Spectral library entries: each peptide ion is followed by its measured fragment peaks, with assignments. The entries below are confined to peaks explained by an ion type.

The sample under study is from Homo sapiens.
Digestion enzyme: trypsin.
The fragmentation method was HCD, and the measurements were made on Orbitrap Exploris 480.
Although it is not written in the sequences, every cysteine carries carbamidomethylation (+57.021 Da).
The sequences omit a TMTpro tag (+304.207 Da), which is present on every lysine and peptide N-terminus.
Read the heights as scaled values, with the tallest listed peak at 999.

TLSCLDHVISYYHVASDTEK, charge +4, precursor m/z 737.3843
110.071 999 Imm-H
136.076 193 Imm-Y
209.140 43 HV-28 internal
237.135 46 HV internal
305.214 65 cleaved tag
451.320 268 y1
519.347 46 b2
566.293 400 b7^2
580.362 97 y2
606.380 53 b3
615.826 330 b8^2
672.369 244 b9^2
681.409 136 y3
706.879 280 b10-18^2
715.885 189 b10^2
766.411 82 b4
788.411 256 b11-18^2
796.438 83 y4
797.420 87 b11^2
878.948 119 b12^2
883.469 156 y5
954.506 240 y6
994.520 280 b6
1053.578 61 y7
Posterior probability: 0.99

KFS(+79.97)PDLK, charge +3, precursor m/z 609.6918
120.081 116 Imm-F
305.215 334 cleaved tag
369.262 205 b1^2
442.796 118 b2^2
451.320 595 y1
477.307 999 b3-98^2
564.404 765 y2
577.034 634 precursor-98^3
583.343 347 b5-98^2
679.431 117 y3
776.484 899 y4
845.508 135 y5-98
992.574 282 y6-98
Posterior probability: 0.99

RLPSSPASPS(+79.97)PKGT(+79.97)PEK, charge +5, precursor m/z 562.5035
305.215 237 cleaved tag
339.212 381 y3^2
409.239 219 y5-98^2
423.262 126 b5^2
451.320 626 y1
507.307 325 b7^2
541.818 147 b8-18^2
550.823 999 b8^2
580.363 485 y2
633.861 248 b10-98^2
677.416 431 y3
817.471 103 y5-98
1100.637 98 b8
Posterior probability: 0.95